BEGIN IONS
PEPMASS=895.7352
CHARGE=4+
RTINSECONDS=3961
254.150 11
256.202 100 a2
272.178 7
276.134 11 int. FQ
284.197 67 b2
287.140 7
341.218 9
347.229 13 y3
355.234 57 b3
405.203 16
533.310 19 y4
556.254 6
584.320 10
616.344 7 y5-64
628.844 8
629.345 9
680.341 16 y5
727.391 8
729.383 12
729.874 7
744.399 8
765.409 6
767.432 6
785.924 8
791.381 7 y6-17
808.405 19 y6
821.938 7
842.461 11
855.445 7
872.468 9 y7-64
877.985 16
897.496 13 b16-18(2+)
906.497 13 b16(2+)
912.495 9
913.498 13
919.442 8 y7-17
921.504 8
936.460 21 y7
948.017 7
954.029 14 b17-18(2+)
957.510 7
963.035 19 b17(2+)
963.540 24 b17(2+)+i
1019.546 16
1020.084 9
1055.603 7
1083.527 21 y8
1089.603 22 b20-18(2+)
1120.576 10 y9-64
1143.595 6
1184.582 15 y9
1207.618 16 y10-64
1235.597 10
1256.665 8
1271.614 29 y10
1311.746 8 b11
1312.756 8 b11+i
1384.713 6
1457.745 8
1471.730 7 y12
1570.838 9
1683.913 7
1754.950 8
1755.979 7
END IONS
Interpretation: [Carbamidomethyl]-IIAPPERKYSVWIGGSILASLSTFQQM[Oxidation]WISK - 75%
Precursor neutral mass: 3578.912 Da

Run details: Sample conditions: material: lung. Enzyme used for proteolysis: trypsin. The technique used to fragment the peptides was HCD.